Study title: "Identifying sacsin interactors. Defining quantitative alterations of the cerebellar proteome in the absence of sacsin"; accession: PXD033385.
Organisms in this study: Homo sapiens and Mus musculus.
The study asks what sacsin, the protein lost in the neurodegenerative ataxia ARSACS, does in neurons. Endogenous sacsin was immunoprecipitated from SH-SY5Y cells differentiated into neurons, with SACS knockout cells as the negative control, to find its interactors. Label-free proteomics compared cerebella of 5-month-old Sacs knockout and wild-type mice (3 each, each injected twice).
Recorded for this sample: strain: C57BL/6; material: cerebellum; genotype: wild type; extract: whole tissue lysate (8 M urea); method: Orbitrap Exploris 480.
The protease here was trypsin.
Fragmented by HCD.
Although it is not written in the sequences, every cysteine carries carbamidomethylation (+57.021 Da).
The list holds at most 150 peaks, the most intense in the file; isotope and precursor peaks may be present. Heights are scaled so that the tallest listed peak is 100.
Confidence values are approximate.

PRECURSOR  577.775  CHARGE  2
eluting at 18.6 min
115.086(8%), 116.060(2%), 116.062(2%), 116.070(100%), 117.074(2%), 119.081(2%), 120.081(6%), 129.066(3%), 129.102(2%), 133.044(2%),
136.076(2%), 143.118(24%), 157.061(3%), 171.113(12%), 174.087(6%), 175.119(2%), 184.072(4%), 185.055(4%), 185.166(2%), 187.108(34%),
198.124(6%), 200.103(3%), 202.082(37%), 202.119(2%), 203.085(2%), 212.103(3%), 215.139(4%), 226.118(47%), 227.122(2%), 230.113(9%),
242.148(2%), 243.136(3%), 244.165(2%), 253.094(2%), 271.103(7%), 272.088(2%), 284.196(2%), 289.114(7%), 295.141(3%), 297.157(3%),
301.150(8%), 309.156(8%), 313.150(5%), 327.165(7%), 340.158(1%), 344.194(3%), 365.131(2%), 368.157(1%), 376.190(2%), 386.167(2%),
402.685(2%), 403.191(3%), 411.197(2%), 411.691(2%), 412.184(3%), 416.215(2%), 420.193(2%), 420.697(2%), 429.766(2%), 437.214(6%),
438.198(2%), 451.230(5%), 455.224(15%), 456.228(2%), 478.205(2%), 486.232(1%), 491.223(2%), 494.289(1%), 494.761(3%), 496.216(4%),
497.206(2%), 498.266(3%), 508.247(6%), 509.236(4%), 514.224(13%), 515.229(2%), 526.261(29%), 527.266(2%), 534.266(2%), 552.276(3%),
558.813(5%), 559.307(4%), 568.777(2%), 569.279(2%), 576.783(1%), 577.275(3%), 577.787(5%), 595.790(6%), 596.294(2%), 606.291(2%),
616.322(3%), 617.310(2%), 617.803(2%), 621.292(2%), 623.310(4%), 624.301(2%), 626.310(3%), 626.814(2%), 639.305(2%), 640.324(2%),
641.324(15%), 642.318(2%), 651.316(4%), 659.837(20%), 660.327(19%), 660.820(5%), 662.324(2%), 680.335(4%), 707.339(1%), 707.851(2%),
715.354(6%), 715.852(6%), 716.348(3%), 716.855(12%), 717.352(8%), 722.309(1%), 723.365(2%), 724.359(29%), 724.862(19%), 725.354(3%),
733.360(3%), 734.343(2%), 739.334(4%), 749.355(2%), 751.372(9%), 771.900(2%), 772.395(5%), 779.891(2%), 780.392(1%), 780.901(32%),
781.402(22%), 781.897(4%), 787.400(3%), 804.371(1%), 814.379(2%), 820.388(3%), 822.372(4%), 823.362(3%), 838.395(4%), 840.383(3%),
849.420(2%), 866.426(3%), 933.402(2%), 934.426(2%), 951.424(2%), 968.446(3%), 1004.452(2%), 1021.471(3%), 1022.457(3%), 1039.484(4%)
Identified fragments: y1 +P 116.070 | y2 +A 187.108 | y4 +TQ 416.215 | y6 +PQ 641.324 | b2 +NS 202.082 | b3 +S 289.114 | b4 +P 386.167 | b5 +Q 514.224 | b7 +PQ 739.334 | b8 +T 840.383 | b9 +Q 968.446 | b10 +A 1039.484 | y3-H2O 297.157 | y5-H2O 526.261 | y6-H2O 623.310 | y6-NH3 624.301 | y7-H2O 751.372 | b2-H2O 184.072 | b2-NH3 185.055 | b3-H2O 271.103 | b3-NH3 272.088 | b4-H2O 368.157 | b5-H2O 496.216 | b7-NH3 722.309 | b8-H2O 822.372 | b8-NH3 823.362 | b9-NH3 951.424 | b10-H2O 1021.471 | b10-NH3 1022.457 | a2 174.087 | a5 486.232 | internal PQ-CO 198.124 | internal QA 200.103 | internal QT-CO 202.119 | internal QT-H2O 212.103 | internal PQ 226.118 | internal QT 230.113 | internal SPQ-H2O 295.141 | internal TQA 301.150 | internal PQT-H2O 309.156 | internal SPQ 313.150 | internal PQT 327.165 | internal PQPQ 451.230 | internal QPQT 455.224 | internal PQPQT 552.276 | internal PQPQTQ 680.335 | y1 13C 117.074 | b2 13C 203.085 | internal PQ 13C 227.122 | internal QPQT 13C 456.228 | b5 13C 515.229 | y5-H2O 13C 527.266
Possible peptides:
* NSSPQPQTQAP: 0.99
Mods: none; Elemental formula: C47H75N15O19; Calculated monoisotopic mass: 1153.5364 Da; Matched intensity: 51%; Bonds covered: 8 of 10; Protein: Purkinje cell protein 2 (Pcp2, P12660); Position in protein: 110-120; Precursor neutral mass: 1153.535 Da; Residues the ladder does not order: N1-S2, P6-Q7